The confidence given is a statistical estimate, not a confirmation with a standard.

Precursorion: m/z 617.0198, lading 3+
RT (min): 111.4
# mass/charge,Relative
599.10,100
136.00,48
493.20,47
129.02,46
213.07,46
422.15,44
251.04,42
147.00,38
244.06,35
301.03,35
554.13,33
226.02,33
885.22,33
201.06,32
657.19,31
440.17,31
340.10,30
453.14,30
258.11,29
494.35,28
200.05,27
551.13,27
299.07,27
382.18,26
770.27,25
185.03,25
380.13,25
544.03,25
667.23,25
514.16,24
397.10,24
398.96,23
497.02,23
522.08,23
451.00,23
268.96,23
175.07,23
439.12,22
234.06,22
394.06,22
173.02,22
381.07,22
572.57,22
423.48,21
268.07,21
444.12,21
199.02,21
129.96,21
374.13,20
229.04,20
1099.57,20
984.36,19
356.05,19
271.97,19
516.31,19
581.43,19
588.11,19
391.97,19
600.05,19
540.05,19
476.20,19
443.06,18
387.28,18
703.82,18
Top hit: APK[Carbamyl]ISIPDVDLDLKGPK (probable)
Elemental formula: C83H141N21O26; Calculated monoisotopic mass: 1848.0357 Da; Explained intensity: 31%
Explained peaks:
y1: 147.00
y2: 244.06
y3: 301.03
y6: 657.19
y7: 770.27
y8++: 443.06
y9: 984.36
y9++: 493.20
y10: 1099.57
y11++: 599.10
b3: 340.10
b4: 453.14
y1-H2O: 129.02
y2-H2O: 226.02
b5-H2O: 522.08
b10++ or b5: 540.05

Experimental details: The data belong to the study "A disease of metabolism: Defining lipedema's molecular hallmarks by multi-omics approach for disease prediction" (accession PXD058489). Sample source (organism): Homo sapiens. Recorded for this sample: run type: fraction series; material: subcutaneous adipose tissue; fraction: gel slice 1. enzyme=trypsin. Instrument for these spectra: Orbitrap Fusion Lumos. Fragment m/z values are accurate only to about 0.5.